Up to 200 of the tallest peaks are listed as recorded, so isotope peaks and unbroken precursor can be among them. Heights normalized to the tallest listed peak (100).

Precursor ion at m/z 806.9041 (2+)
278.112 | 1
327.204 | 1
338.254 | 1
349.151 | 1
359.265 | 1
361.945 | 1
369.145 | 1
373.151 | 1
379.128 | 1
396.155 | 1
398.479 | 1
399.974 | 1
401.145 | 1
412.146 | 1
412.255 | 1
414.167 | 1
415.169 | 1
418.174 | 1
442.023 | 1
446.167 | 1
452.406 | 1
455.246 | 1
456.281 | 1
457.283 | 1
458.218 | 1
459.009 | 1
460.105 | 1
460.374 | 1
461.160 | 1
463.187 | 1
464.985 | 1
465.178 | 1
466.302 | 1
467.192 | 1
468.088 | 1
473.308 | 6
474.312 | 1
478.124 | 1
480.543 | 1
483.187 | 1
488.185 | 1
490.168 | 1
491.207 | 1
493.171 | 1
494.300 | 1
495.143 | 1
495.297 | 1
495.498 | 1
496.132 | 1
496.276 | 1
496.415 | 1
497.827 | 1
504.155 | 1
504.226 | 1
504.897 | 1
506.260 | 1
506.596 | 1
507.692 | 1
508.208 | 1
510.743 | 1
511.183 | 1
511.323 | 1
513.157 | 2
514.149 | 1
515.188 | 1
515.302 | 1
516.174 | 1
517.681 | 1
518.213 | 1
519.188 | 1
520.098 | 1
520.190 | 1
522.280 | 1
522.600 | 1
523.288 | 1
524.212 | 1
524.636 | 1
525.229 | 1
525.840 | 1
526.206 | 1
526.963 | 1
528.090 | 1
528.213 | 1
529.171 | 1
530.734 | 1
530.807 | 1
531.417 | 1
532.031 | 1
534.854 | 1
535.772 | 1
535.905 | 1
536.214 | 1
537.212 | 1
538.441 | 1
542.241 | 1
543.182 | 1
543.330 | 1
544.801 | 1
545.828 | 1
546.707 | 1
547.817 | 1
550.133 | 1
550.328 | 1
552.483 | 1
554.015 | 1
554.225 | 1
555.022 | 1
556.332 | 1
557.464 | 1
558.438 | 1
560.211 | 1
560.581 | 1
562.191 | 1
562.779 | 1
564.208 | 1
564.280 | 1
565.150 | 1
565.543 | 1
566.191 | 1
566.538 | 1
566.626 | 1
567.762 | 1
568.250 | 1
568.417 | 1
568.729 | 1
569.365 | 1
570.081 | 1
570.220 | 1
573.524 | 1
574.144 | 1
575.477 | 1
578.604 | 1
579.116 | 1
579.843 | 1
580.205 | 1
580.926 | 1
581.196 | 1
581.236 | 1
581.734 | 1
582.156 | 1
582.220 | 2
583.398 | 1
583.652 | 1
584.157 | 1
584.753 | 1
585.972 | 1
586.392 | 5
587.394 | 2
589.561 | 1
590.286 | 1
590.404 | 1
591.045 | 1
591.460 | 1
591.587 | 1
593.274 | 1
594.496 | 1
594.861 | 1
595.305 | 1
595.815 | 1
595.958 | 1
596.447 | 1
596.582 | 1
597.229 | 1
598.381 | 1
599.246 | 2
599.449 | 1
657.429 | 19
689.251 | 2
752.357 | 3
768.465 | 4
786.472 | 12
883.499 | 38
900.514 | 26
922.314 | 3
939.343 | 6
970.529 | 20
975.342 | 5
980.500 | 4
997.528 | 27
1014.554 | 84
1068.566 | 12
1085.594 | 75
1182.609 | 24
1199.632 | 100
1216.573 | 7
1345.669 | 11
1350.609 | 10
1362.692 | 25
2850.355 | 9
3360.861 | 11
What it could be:
* SYYNANNEALNLVK - 99%
Formula: C71H109N19O24; Calculated monoisotopic mass: 1611.7893 Da; Precursor error: +2.7 ppm; Share of listed intensity explained: 73%; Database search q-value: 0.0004; Protein: Oxidoreductase, FAD dependent (CD630_22660, Q185D9); Residues: 91-104; Precursor neutral mass: 1611.794 Da; Order not shown by the fragments: S1-Y2, L12-K14
Annotated peaks: y11 1199.632 | y9 1014.554 | y10 1085.594 | y9-NH3 997.528 | y8 900.514 | y12 1362.692 | y11-NH3 1182.609 | y6 657.429 | y7 786.472 | y10-NH3 1068.566 | y12-NH3 1345.669 | y4 473.308 | b8-NH3 939.343 | y5 586.392 | y7-H2O 768.465 | b5 599.246 | b5-NH3 582.220 | y5 iso1 587.394 | b5-H2O 581.236 | y4-NH3 456.281 | b4-NH3 511.183 | y4 iso1 474.312 | y3 359.265 | int ALNL 412.255 | b3 414.167 | b3-H2O 396.155 | y5-NH3 569.365 | int YN 278.112 | b4 528.213 | int YNA 349.151 | b3 iso1 415.169 | int NLV 327.204 | y4-NH3 iso1 457.283

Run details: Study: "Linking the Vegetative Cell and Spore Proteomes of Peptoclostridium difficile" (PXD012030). Organism: Clostridioides difficile 630. Conditions of this sample: strain: 630; method: 15N metabolic labelling; ZIC-HILIC fractionation; nanoLC FT-ICR MS/MS. Proteins were cut into peptides with trypsin.